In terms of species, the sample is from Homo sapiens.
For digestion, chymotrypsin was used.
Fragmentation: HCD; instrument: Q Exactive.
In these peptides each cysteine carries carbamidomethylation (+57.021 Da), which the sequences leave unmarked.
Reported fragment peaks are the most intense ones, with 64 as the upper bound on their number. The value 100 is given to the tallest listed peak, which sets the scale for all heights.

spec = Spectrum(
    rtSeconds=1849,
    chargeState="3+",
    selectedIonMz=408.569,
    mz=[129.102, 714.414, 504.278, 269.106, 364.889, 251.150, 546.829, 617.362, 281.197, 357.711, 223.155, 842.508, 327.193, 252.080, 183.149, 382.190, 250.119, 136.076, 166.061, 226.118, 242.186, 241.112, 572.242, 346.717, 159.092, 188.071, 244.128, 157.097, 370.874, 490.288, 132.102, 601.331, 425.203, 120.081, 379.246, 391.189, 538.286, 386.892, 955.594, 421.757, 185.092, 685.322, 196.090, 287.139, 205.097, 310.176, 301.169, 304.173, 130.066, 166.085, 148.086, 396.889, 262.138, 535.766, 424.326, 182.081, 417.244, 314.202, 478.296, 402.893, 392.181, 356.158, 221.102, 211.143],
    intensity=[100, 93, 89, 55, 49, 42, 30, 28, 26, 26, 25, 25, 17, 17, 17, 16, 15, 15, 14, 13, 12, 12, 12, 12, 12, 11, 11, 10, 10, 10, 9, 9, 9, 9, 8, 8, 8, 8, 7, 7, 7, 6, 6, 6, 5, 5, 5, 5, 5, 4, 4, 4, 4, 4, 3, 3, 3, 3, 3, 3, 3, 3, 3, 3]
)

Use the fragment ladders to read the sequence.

The neutral mass is 1222.685 Da for the 3+ precursor at m/z 408.569.

y ladder as read from the C-terminus, with water plus a proton (19.018) as the base:
y1 132.102: +113.084 = L/I
y3 417.244: +285.142 = possibly E + R, or V + W
y4 504.278: +87.034 = S
y5 617.362: +113.084 = L/I
y6 714.414: +97.052 = P
y7 842.508: +128.094 = K
y8 955.594: +113.086 = L/I
Remainder from the last y ion to MH+: 268.10 = possibly H + M

b ladder, starting at 1.007 for a proton, read from the N-terminus:
b2 269.106: +268.099 = possibly H + M
b3 382.190: +113.084 = L/I

Putting the steps together: [268.099 Da]LKPLS[285.142 Da]L. This is not a full sequence. Mass does not tell L from I, so L stands for either.

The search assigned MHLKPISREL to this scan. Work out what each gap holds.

268.099: MH, 268.099 by calculation
285.142: RE, 285.144 by calculation
Its calculated mass is 1222.686 Da, and the precursor gives 1222.685.

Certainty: very strong, 99%
Ion assignments:
132.102 → y1
183.149 → internal PI-CO
211.143 → internal PI
223.155 → internal HL-CO
241.112 → a2
242.186 → internal LK
244.128 → y4-NH3²⁺
251.150 → internal HL
269.106 → b2
304.173 → b5²⁺
357.711 → y6²⁺
364.889 → y9³⁺
379.246 → internal HLK
382.190 → b3
402.893 → prec-NH3³⁺
417.244 → y3
421.757 → y7²⁺
478.296 → y8²⁺
504.278 → y4
538.286 → b9-NH3²⁺
546.829 → y9²⁺
617.362 → y5
714.414 → y6
842.508 → y7
955.594 → y8